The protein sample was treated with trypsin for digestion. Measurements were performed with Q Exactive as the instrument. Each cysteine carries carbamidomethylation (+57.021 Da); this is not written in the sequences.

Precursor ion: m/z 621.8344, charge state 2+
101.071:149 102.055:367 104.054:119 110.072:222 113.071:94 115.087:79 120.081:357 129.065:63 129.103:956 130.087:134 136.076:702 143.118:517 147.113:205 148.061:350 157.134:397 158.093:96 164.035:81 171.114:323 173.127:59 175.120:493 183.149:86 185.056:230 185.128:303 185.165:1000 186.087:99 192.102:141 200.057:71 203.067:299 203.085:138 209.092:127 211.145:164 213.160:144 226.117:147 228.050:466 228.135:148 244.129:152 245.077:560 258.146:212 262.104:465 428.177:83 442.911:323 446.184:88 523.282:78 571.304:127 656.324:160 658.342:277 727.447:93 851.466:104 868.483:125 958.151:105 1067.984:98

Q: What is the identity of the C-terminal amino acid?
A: Residue: glutamate (E).

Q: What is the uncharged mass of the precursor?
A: Mass (neutral) 1241.654 Da, computed as (m/z − 1.00728) × 2.

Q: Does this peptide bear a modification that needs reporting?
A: The answer is no.

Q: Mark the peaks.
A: {"y1": 148.061, "y2": 262.104, "b2": 213.160, "b5": 571.304, "b6": 658.342, "b8": 868.483, "y2-NH3": 245.077, "a2": 185.165, "immonium E": 102.055}

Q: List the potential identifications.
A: LVDKDSPLLNE, probability 0.99

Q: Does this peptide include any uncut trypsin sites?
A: The chain stayed uncut after K4, which makes 1.